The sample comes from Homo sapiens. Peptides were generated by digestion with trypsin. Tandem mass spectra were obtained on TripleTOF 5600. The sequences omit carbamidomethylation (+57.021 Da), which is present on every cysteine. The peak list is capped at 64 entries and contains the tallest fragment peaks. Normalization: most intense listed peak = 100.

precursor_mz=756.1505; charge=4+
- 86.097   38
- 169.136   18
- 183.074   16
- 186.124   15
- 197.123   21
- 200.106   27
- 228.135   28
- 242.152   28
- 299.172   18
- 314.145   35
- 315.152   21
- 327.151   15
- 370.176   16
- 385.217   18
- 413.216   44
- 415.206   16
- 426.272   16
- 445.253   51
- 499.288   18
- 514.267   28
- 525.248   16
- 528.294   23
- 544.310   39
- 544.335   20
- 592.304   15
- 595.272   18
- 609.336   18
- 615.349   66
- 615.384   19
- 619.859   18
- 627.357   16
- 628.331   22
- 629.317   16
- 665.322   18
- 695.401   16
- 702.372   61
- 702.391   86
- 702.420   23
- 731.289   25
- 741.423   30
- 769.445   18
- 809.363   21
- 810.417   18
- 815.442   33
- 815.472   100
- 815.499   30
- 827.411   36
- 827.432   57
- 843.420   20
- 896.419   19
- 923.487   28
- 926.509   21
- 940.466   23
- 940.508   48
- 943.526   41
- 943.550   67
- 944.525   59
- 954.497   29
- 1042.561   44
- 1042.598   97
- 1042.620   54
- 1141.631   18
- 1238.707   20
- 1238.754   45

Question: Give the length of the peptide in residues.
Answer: A total of 29 residues.

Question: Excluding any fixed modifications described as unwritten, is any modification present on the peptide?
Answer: No modifications to list.

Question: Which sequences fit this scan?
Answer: AQNVTLEAILQNATSDNPVVQLSAVQAAR (almost certain)

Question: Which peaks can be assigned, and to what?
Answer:
* 815.472 = y8+
* 1042.598 = y10+
* 702.391 = y7+
* 615.349 = y6+
* 827.432 = b8+
* 445.253 = y4+
* 940.508 = b9+
* 413.216 = b4+
* 943.526 = y9+
* 544.310 = y5+
* 86.097 = immonium L/I
* 314.145 = b3+
* 923.487 = b9-NH3+
* 228.135 = internal-VQ
* 514.267 = b5+
* 200.106 = b2+
* 926.509 = y9-NH3+
* 1238.707 = y12+
* 619.859 = y12++
* 299.172 = internal-AVQ
* 609.336 = b6-H2O+
* 385.217 = a4+
* 183.074 = b2-NH3+
* 426.272 = internal-AILQ
* 627.357 = b6+

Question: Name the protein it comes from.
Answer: Importin subunit alpha-4 (KPNA3, O00505), residues 68 to 96.